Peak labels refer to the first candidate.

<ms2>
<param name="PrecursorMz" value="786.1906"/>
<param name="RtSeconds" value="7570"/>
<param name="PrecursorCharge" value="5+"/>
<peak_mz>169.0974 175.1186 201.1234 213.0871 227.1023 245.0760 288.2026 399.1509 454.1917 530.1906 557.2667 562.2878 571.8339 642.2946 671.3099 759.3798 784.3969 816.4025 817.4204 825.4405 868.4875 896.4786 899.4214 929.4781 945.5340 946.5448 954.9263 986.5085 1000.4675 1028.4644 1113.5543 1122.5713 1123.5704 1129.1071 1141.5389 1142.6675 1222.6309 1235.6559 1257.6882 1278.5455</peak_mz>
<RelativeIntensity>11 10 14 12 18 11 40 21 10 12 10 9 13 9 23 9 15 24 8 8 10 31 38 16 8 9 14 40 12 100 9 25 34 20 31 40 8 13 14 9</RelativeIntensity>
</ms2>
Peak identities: 1028.4644 b9, 986.5085 y9, 288.2026 y2, 899.4214 b8, 1123.5704 y10, 1141.5389 b10, 816.4025 y7, 671.3099 b6, 399.1509 internal PDGE, 1129.1071 y20++, 929.4781 y8, 784.3969 b7, 1000.4675 a9, 530.1906 internal PDGEM, 213.0871 internal PD, 245.0760 internal DE, 175.1186 y1, 557.2667 b5, 1113.5543 a10, 759.3798 y6, 562.2878 y10++, 1222.6309 y11
Best hit: RGIDDNLDEIPDGEMPQVDHLVFVVHGIGPVC(cam)DLR (prob. 90%)
PTMs: carbamidomethylation on C32
Elemental formula: C170H268N48O55S2
Calculated mass: 3925.9091 Da
Mass error: +1.9 ppm
Explained intensity: 66%
Bonds covered: 15 of 34
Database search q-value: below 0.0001
Taxon: Homo sapiens

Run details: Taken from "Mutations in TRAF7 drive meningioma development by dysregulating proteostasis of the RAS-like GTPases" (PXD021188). Sample source (organism): Homo sapiens. Conditions of this sample: material: primary meningeal cells; extract: tryptic digest, total proteome. Protein cleavage by trypsin. The peptides were measured on Q Exactive HF.